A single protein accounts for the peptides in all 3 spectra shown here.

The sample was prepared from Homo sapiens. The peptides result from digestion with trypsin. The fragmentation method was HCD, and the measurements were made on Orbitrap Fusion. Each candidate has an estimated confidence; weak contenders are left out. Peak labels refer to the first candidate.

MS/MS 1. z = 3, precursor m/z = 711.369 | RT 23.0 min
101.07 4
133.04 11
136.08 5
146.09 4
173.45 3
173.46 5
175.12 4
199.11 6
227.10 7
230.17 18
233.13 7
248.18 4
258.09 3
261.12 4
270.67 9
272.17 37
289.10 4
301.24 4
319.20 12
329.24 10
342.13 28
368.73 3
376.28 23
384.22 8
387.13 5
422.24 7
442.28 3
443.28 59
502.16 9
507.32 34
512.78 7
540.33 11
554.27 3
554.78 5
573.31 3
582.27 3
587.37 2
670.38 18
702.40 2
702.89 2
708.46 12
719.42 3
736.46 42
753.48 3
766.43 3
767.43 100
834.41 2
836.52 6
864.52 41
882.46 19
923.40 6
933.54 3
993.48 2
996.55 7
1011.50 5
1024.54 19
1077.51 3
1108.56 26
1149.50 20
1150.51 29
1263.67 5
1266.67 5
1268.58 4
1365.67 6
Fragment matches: y1 +K[TMT6plex] = 376.28 | y2 +M = 507.32 | y3 +Y = 670.38 | y4 +P = 767.43 | y4^2+ = 384.22 | y5 +D = 882.46 | y6 +E = 1011.50 | y7 +P = 1108.56 | y7^2+ = 554.78 | y8 +C[Carbamidomethyl] = 1268.58 | b1 +[TMT6plex]-V = 329.24 | b2 +N = 443.28 | b3 +P = 540.33 | b5 +PV = 736.46 | b6 +Q = 864.52 | b7 +C[Carbamidomethyl] = 1024.54 | b10 +PED = 1365.67 | y6-H2O = 993.48 | b5-NH3 = 719.42 | a1 = 301.24 | a5 = 708.46 | a6 = 836.52 | a7 = 996.55 | internal PE-CO = 199.11 | internal PE = 227.10 | internal PY-CO = 233.13 | internal C[Carbamidomethyl]P = 258.09 | internal PY = 261.12 | internal QC[Carbamidomethyl] = 289.10 | internal PED = 342.13 | internal C[Carbamidomethyl]PE = 387.13 | internal PPVQ = 422.24 | internal C[Carbamidomethyl]PED = 502.16 | internal PPVQC[Carbamidomethyl] = 582.27 | imm. Q = 101.07 | imm. C(cam) = 133.04 | imm. Y = 136.08 | cleaved tag = 230.17
Proposed sequence: [TMT6plex]-VNPPVQC[Carbamidomethyl]PEDPYMK[TMT6plex]
Est. probability: 99%

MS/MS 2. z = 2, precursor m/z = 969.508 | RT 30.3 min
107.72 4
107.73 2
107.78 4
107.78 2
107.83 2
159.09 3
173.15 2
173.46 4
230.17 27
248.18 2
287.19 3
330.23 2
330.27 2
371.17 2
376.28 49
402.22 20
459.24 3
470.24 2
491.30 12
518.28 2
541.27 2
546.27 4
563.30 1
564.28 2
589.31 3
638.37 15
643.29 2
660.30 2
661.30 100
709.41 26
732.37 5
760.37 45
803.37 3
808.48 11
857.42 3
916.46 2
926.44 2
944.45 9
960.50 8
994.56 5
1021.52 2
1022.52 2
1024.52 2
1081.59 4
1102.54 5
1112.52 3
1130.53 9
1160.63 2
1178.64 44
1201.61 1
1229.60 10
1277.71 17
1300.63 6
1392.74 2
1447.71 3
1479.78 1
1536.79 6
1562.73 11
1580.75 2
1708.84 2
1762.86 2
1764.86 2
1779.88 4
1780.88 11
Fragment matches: y1 +K[TMT6plex] = 376.28 | y2 +D = 491.30 | y3 +F = 638.37 | y4 +A = 709.41 | y5 +V = 808.48 | y6 +W = 994.56 | y7 +S = 1081.59 | y8 +P = 1178.64 | y9 +V = 1277.71 | y10 +D = 1392.74 | y11 +S = 1479.78 | y12 +G = 1536.79 | b1 +[TMT6plex]-G = 287.19 | b2 +D = 402.22 | b3 +G = 459.24 | b4 +S = 546.27 | b5 +D = 661.30 | b6 +V = 760.37 | b7 +P = 857.42 | b8 +S = 944.45 | b9 +W = 1130.53 | b10 +V = 1229.60 | b11 +A = 1300.63 | b12 +F = 1447.71 | b13 +D = 1562.73 | y8-H2O = 1160.63 | b5-H2O = 643.29 | b8-H2O = 926.44 | b9-H2O = 1112.52 | a4 = 518.28 | a6 = 732.37 | a8 = 916.46 | a9 = 1102.54 | a10 = 1201.61 | p-H2O^2+ = 960.50 | internal PSW = 371.17 | internal VPSW = 470.24 | internal PSWVA = 541.27 | imm. W = 159.09 | cleaved tag = 230.17
Proposed sequence: [TMT6plex]-GDGSDVPSWVAFDK[TMT6plex]
Est. probability: 99%

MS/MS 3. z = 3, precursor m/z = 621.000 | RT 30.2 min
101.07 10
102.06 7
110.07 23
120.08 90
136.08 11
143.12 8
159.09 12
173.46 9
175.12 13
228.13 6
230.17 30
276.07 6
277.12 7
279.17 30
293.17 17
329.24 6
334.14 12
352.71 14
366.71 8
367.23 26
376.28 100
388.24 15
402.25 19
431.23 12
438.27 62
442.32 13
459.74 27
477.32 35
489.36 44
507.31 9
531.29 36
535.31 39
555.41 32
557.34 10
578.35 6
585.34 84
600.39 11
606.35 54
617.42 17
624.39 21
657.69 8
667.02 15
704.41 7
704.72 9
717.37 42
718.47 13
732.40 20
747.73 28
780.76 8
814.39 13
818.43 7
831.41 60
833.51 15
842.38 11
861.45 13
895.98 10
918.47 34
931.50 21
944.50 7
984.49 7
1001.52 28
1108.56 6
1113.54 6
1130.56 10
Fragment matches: y1 +K[TMT6plex] = 376.28 | y2 +T = 477.32 | y3 +F = 624.39 | b1 +[TMT6plex]-V = 329.24 | b2 +L = 442.32 | b3 +L = 555.41 | b4 +Y = 718.47 | b5 +D = 833.51 | b7 +C[Carbamidomethyl]D = 1108.56 | imm. E = 102.06 | imm. F = 120.08 | imm. Y = 136.08 | cleaved tag = 230.17
Proposed sequence: [TMT6plex]-VLLYDC[Carbamidomethyl]DEFTK[TMT6plex]
Est. probability: 99%

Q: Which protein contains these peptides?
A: EF-hand domain-containing family member C2 (EFHC2, Q5JST6).

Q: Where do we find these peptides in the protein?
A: GDGSDVPSWVAFDK (63-76), VNPPVQCPEDPYMK (185-198), VLLYDCDEFTK (351-361).

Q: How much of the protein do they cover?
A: A total of 39 of 749 residues (5%).